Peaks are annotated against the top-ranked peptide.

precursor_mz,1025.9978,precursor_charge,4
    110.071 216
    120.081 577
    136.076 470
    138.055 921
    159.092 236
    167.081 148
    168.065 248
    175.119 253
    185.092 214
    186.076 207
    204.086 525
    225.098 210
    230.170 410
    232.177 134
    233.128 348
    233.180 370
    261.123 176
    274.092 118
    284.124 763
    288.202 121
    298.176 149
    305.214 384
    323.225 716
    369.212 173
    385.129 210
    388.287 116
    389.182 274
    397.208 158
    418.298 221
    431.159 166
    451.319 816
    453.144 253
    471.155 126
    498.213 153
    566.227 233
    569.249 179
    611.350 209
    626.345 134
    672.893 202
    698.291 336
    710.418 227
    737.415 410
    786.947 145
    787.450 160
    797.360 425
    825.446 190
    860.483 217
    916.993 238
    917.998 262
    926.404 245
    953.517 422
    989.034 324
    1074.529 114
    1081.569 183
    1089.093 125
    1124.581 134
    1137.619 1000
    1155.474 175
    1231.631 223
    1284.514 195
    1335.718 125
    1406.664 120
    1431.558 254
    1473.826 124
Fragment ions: 110.071 is immonium H, 120.081 is immonium F, 167.081 is int PS-H2O, 185.092 is int PS, 225.098 is b2, 284.124 is int PAD, 298.176 is int LPS, 305.214 is cleaved tag, 369.212 is int PSLA, 385.129 is b3, 397.208 is int PADL, 431.159 is int M(ox)PAD, 451.319 is y1, 498.213 is b4, 569.249 is b5, 611.350 is y2, 672.893 is y6²⁺, 698.291 is b6, 710.418 is y3, 737.415 is y7²⁺, 786.947 is y8²⁺, 787.450 is y8²⁺ iso1, 797.360 is b7, 825.446 is y4, 860.483 is y9²⁺, 917.998 is y10²⁺, 926.404 is b8, 953.517 is y11²⁺, 989.034 is y12²⁺, 1089.093 is y14²⁺, 1137.619 is y15²⁺, 1155.474 is b10, 1284.514 is b11, 1335.718 is y19²⁺, 1431.558 is b12, 1473.826 is y7
Matches:
1. SHC(cam)IAEVENDEM(ox)PADLPSLAADFVESK(tmtpro)DVC(cam)K(tmtpro) (high, 98%)
Calculated monoisotopic mass: 4099.9674 Da
Error: -1.3 ppm
Explained intensity: 57%
Bonds covered: 23 of 30
From protein: Albumin (ALB, P02768)
Organism: Homo sapiens
Observed mass: 4099.962 Da
Order not shown by the fragments: S1-H2, N9-D10, P13-L16, S18-L19, S26-K27

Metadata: The sample derives from Homo sapiens. Proteolysis: trypsin. The instrument was Orbitrap Exploris 480, and the fragmentation method was HCD.